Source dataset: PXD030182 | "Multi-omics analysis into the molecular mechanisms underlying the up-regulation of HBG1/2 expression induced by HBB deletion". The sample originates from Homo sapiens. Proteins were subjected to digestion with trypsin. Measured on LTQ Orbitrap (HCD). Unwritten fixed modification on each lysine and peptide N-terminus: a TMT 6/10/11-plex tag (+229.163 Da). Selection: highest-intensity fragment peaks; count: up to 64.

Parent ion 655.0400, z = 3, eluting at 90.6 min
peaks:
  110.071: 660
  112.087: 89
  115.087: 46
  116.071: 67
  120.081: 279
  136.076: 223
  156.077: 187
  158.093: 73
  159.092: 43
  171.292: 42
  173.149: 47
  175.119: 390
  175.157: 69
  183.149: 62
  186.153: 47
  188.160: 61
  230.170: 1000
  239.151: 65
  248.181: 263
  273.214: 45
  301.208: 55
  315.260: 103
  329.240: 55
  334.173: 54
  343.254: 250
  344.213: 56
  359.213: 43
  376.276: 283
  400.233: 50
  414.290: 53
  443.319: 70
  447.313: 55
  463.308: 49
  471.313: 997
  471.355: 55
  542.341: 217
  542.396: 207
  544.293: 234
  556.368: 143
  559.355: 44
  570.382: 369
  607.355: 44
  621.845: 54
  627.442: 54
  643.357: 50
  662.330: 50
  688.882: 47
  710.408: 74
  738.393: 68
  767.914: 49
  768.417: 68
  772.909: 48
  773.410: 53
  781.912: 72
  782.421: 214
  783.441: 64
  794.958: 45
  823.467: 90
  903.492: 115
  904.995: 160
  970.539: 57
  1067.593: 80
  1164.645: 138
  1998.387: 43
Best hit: NAEVRPPFTYASLIR - 99%
PTMs: only the fixed ones
Monoisotopic mass: 1962.0890 Da
Error: +4.7 ppm
Explained intensity: 35%
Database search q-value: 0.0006
Protein match: Forkhead box protein P1 (FOXP1, Q9H334)
Precursor neutral mass: 1962.098 Da
Residues whose order the peaks leave open: A2-E3, T9-Y10
Ion assignments:
cleaved tag	230.170
y1	175.119
Imm-F	120.081
b3	544.293
Imm-Y	136.076
y10	1164.645
y7	823.467
Imm-R-17	112.087
y9	1067.593
y12^2	710.408
y1-17	158.093
b12^2	781.912
b11^2	738.393
y8	970.539
b1	344.213
b12-17^2	773.410
b5^2	400.233
b4	643.357
b12-18^2	772.909
y5	559.355